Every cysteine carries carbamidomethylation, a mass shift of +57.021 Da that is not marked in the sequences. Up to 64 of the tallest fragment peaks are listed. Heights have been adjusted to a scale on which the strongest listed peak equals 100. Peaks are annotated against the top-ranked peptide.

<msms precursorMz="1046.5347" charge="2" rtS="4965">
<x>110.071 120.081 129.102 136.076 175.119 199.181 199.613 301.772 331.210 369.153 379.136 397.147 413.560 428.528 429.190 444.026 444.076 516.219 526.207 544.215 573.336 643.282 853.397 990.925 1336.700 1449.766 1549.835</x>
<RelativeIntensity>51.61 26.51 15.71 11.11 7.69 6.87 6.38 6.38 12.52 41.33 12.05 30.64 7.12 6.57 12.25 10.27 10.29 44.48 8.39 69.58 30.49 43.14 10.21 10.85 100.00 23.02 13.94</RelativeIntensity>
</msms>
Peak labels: 175.119: y1, 331.210: y3, 573.336: y5, 1336.700: y11, 1449.766: y12, 397.147: b4, 544.215: b5, 643.282: b6, 379.136: b4-H2O, 526.207: b5-H2O, 369.153: a4, 516.219: a5, 429.190: GSHF internal, 110.071: H immonium, 120.081: F immonium, 136.076: Y immonium
Rank 1: DGSHFVLPYQLFDIEGVR (90%)
Mods: none
Calculated monoisotopic mass: 2091.0425 Da
Mass error: +5.9 ppm
Source protein: 2',3'-cyclic-nucleotide 2'-phosphodiesterase/3'-nucleotidase (HMPREF9195_00555, A0AA87TFS9)
Precursor neutral mass: 2091.055 Da
Order not fixed by the main ion series: D1-H4, P8-D13, I14-E15, G16-V17

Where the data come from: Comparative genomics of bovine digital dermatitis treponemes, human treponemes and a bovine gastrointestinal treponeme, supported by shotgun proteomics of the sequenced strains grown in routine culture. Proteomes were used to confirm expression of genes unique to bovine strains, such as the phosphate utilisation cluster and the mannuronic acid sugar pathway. Sample conditions: material: cell pellet. Proteins were proteolysed with trypsin. What were the spectra measured on? Q Exactive.